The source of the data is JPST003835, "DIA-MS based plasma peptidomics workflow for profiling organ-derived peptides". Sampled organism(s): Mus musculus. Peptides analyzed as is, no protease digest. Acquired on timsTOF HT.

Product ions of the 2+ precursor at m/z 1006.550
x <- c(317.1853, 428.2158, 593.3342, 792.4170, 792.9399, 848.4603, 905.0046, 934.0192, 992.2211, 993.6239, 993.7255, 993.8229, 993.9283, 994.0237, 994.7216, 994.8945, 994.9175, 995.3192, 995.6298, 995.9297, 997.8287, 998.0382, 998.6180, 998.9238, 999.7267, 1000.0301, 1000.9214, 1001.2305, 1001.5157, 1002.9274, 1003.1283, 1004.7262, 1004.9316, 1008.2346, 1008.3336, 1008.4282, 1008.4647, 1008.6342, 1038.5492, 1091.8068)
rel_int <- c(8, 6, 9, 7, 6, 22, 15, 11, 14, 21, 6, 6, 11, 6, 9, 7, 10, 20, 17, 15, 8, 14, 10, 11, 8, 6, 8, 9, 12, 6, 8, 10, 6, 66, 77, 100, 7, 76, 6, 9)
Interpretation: ALENPGTIRVGDPVYLLGQ (60%) or anything else (40%)
Measured neutral mass: 2011.085 Da
Explained peaks:
y3	317.1853
b4	428.2158
y5	593.3342
y15^2	792.9399
b16^2	848.4603
b17^2	905.0046
parent-NH3^2	998.0382